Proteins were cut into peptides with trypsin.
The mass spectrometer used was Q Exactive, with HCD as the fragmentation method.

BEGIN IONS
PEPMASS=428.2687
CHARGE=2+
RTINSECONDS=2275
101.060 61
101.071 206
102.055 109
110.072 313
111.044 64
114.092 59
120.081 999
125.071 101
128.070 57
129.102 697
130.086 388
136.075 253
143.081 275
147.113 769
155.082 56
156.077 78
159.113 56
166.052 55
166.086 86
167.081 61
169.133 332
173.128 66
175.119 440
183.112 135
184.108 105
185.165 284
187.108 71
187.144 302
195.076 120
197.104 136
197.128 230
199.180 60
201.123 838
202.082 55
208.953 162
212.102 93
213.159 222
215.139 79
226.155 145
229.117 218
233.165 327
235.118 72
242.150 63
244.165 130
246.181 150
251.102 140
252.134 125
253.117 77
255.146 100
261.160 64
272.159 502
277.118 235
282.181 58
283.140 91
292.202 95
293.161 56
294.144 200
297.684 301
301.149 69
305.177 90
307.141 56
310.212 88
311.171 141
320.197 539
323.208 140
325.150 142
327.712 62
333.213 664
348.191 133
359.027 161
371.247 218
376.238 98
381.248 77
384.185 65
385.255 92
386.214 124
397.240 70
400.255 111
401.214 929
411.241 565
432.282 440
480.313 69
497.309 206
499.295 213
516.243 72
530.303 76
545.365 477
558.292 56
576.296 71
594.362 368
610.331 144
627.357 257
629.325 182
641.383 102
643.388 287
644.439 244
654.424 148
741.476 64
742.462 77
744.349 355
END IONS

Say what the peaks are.
y1 147.113
y2 246.181
y3 333.213
y4 432.282
y5 545.365
y6 644.439
y7^2+ 371.247
b2 212.102
b3 311.171
y1-H2O 129.102
y1-NH3 130.086
b2-NH3 195.076
b3-H2O 293.161
b3-NH3 294.144
a2 184.108
internal PVL 310.212

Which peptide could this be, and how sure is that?
NPVLVSVK - firm

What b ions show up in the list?
b2 and b3.

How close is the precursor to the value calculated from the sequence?
The mass error is +0.3 ppm, as the calculated m/z is 428.2686.

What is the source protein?
Probable ATP-dependent RNA helicase DDX55 homolog (CG9630, Q9VHU1), residues 221 to 228.